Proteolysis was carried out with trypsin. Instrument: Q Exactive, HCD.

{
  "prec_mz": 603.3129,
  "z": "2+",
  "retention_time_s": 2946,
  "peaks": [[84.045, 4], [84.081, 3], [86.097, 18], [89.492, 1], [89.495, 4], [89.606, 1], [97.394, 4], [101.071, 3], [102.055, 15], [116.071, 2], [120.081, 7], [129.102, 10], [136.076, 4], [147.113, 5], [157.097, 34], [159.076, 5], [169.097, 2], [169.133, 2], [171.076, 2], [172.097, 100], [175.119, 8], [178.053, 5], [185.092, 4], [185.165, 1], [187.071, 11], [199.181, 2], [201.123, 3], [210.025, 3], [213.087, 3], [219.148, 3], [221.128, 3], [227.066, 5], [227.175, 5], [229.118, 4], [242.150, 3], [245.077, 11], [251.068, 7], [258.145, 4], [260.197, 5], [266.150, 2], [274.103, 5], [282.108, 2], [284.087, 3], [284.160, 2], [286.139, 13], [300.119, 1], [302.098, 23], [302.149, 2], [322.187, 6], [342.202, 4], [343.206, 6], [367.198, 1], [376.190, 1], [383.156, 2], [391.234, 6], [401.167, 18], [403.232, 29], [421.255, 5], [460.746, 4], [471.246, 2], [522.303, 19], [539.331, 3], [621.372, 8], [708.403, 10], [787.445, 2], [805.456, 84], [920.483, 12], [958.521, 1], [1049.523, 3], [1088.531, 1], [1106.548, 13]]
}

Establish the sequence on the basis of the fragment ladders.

A precursor at m/z 603.3129 with charge 2+ means a neutral mass of 1204.611 Da.

y ions read from the C-terminal end; the starting point is water plus a proton (19.018):
y1 175.119: +156.101 = R
y2 322.187: +147.068 = F
y3 421.255: +99.068 = V
y4 522.303: +101.048 = T
y5 621.372: +99.069 = V
y6 708.403: +87.031 = S
y7 805.456: +97.053 = P
y8 920.483: +115.027 = D
y9 1049.523: +129.040 = E
y10 1106.548: +57.025 = G
Beyond the last y ion, up to the whole peptide (MH+): 99.07 = V

From a start of one proton (1.007), the b ions read from the N-terminal end:
b? 157.097: +156.090 = possibly R, or G + V
b? 286.139: +129.042 = E
b? 401.167: +115.028 = D

Peptide matched to the spectrum: VGEDPSVTVFR, computed mass 1204.609 Da.

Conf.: high
Fragment ions: 84.045 E-H2O immonium, 102.055 E immonium, 120.081 F immonium, 129.102 a2, 157.097 b2, 159.076 internal-GE-CO, 175.119 y1, 185.092 internal-PS, 187.071 internal-GE, 201.123 internal-VT, 213.087 internal-DP, 227.066 internal-ED-H2O, 245.077 internal-ED, 258.145 a3, 266.150 internal-PSV-H2O, 282.108 internal-DPS-H2O, 284.087 internal-GED-H2O, 284.160 internal-PSV, 286.139 b3, 300.119 internal-DPS, 302.098 internal-GED, 322.187 y2, 383.156 b4-H2O, 401.167 b4, 403.232 y7++, 421.255 y3, 460.746 y8++, 522.303 y4, 621.372 y5, 708.403 y6, 787.445 y7-H2O, 805.456 y7, 920.483 y8, 1049.523 y9, 1088.531 y10-H2O, 1106.548 y10